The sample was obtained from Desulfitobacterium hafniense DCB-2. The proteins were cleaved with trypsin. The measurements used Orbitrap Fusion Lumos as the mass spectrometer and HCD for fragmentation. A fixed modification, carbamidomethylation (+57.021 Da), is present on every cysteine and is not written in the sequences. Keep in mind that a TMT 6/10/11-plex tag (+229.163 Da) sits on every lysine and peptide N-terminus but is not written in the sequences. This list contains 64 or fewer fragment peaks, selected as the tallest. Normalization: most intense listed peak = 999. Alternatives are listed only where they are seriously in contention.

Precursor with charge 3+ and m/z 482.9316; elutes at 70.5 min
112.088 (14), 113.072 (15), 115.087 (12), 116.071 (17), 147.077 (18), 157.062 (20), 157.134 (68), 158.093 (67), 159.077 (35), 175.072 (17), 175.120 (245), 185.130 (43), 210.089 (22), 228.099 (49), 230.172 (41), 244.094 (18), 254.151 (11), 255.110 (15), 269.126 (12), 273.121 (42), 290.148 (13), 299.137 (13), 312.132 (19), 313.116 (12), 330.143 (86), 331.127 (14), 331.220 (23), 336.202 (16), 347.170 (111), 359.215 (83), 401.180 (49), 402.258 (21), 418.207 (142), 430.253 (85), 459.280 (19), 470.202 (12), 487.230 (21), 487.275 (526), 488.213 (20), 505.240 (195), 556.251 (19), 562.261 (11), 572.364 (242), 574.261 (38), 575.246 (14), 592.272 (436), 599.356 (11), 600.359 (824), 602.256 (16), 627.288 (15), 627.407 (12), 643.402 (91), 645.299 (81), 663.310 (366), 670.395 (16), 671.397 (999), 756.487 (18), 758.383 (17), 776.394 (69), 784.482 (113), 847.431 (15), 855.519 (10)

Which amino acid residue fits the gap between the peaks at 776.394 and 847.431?
Gap 71.037: alanine (A), residue mass 71.037.

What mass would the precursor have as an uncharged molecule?
Multiplying (m/z − 1.00728) by 3 gives a neutral mass of 1445.773 Da.

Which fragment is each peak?
175.120 y1 +R, 290.148 y2 +D, 347.170 y3 +G, 418.207 y4 +A, 505.240 y5 +S, 592.272 y6 +S, 663.310 y7 +A, 776.394 y8 +L, 847.431 y9 +A, 359.215 b1 +E, 430.253 b2 +A, 487.275 b3 +G, 600.359 b4 +L, 671.397 b5 +A, 784.482 b6 +L, 855.519 b7 +A, 158.093 y1-NH3, 273.121 y2-NH3, 330.143 y3-NH3, 401.180 y4-NH3, 487.230 y5-H2O, 488.213 y5-NH3, 574.261 y6-H2O, 575.246 y6-NH3, 645.299 y7-H2O, 758.383 y8-H2O, 331.220 a1, 402.258 a2, 459.280 a3, 572.364 a4, 643.402 a5, 756.487 a6, 147.077 internal-SS-CO, 157.062 internal-SS-H2O, 157.134 internal-LA-CO, 159.077 internal-AS, 175.072 internal-SS, 185.130 internal-LA, 244.094 internal-AGD, 331.127 internal-SAGD, 112.088 immonium R-NH3, 230.172 cleaved tag

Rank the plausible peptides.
{"EAGLALASSAGDR": "99%"}

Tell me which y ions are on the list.
y1, y2, y3, y4, y5, y6, y7, y8 and y9.

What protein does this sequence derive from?
Citrate transporter (Dhaf_1314, B8G252), residues 212 to 224.

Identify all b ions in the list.
b1, b2, b3, b4, b5, b6 and b7.